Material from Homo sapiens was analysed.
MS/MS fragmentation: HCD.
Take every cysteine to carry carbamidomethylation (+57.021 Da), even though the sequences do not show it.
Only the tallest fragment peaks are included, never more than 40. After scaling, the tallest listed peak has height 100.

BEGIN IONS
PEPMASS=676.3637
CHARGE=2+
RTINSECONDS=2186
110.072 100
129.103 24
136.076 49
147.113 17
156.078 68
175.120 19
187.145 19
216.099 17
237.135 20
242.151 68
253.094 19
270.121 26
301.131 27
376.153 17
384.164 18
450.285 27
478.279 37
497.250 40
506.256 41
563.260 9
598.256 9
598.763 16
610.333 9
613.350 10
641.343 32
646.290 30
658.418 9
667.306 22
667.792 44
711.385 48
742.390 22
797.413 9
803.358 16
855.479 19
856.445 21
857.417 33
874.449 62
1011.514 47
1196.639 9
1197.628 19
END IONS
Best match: GAIVHYTILNNH (confidence 99%)
Molecular formula: C61H94N18O17
Mass error: +6.2 ppm
Explained intensity: 74%
Backbone bonds with an ion: 9 of 11
Protein match: Protein O-glucosyltransferase 3 (POGLUT3, Q7Z4H8)
Residues: 191-202
Species: Homo sapiens
Measured neutral mass: 1350.713 Da
Peak annotations: 110.072 [immonium H] | 136.076 [immonium Y] | 156.078 [y1] | 237.135 [internal VH] | 242.151 [b3] | 253.094 [y2-NH3] | 270.121 [y2] | 301.131 [internal HY] | 384.164 [y3] | 450.285 [a5] | 478.279 [b5] | 497.250 [y4] | 506.256 [y8++] | 610.333 [y5] | 613.350 [a6] | 641.343 [b6] | 711.385 [y6] | 742.390 [b7] | 855.479 [b8] | 856.445 [y7-H2O] | 857.417 [y7-NH3] | 874.449 [y7] | 1011.514 [y8] | 1196.639 [b11]